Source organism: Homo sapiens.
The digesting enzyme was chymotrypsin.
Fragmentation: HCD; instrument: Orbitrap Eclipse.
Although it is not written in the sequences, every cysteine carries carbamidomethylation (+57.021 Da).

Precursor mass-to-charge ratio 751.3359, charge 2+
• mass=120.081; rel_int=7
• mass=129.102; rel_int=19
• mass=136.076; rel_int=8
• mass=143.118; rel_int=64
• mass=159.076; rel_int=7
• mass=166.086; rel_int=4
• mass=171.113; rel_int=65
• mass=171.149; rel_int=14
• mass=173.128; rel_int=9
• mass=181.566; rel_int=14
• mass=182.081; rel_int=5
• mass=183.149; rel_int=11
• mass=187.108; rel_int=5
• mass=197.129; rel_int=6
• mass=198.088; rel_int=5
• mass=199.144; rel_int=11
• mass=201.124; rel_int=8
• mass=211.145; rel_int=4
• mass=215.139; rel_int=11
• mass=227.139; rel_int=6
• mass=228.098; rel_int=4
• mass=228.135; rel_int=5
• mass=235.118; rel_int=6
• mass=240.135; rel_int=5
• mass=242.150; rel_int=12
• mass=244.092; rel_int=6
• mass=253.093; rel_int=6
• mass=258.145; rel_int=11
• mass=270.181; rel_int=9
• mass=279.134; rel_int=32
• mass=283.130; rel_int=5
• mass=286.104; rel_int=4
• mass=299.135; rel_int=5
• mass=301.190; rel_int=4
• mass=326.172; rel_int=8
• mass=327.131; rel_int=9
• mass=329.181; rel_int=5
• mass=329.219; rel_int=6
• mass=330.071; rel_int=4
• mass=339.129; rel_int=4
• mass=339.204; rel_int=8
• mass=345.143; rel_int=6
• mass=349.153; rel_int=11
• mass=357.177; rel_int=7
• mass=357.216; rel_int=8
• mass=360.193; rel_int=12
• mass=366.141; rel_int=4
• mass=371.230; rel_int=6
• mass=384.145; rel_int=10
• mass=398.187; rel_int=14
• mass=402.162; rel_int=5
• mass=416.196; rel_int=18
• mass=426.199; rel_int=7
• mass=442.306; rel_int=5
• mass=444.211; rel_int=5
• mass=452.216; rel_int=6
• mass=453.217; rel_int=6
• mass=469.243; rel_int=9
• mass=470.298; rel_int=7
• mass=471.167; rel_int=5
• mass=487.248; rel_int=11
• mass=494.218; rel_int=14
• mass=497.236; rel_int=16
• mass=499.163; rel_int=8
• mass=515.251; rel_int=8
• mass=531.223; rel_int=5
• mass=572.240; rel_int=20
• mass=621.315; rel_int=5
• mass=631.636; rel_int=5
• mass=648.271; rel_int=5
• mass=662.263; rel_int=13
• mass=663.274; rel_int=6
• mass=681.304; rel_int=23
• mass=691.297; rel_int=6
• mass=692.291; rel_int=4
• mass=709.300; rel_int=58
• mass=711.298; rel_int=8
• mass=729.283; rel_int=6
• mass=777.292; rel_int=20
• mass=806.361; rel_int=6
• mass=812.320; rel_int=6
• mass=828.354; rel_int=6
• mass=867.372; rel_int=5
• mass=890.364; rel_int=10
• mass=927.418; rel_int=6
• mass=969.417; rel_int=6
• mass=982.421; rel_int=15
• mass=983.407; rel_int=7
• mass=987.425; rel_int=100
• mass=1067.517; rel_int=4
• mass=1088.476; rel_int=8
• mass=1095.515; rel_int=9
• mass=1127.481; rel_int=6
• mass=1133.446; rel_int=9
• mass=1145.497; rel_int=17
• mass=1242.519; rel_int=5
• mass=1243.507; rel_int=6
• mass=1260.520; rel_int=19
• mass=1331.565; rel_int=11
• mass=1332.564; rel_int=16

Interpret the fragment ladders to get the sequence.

Precursor m/z = 751.3359, charge = 2+, neutral mass = 1500.657 Da.

y ions, from the C-terminus, starting at water plus a proton (19.018):
y1 182.081: +163.063 = Y
y2 279.134: +97.053 = P
y3 416.196: +137.062 = H
y4 531.223: +115.027 = D
y5 662.263: +131.040 = M
y6 777.292: +115.029 = D
y7 890.364: +113.072 = L/I
y8 987.425: +97.061 = P
y9 1088.476: +101.051 = T
y10 1145.497: +57.021 = G
y11 1260.520: +115.023 = D
y12 1331.565: +71.045 = A
Between the last y ion and the whole peptide (MH+): 170.10 = perhaps A + V, or G + L/I (order unknown)

The b-ion series, read from the N-terminus, with a start of 1.007 (one proton):
b2 171.113: +170.106 = perhaps A + V, or G + L/I (order unknown)
b3 242.150: +71.037 = A
b4 357.177: +115.027 = D
b6 515.251: +158.074 = perhaps A + S, or G + T (order unknown)

Reading, N- to C-terminus: [170.106]ADGTPLDMDHPY (unresolved stretches are given as masses). Mass does not tell L from I, so L stands for either.

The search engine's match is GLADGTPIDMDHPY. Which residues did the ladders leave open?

170.106: GL, 170.106 by calculation
Calculated mass 1500.655 Da; observed 1500.657 Da.

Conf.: 99%
Peak assignments: imm. Y at 136.076; a2 at 143.118; int. GT at 159.076; b2 at 171.113; y1 at 182.081; int. PI-CO at 183.149; int. PI at 211.145; int. HP at 235.118; b3 at 242.150; int. ADG at 244.092; int. DH at 253.093; y2 at 279.134; int. PID at 326.172; a4 at 329.181; int. ADGT at 345.143; b4 at 357.177; y3 at 416.196; y8 2+ at 494.218; b6-H2O at 497.236; int. DMDH at 499.163; b6 at 515.251; y4 at 531.223; int. PIDMD at 572.240; y5 at 662.263; int. PIDMDH at 709.300; y6 at 777.292; y7 at 890.364; y8-H2O at 969.417; y8 at 987.425; y9 at 1088.476; y10-H2O at 1127.481; y10 at 1145.497; y11-H2O at 1242.519; y11 at 1260.520; y12 at 1331.565; y12 iso1 at 1332.564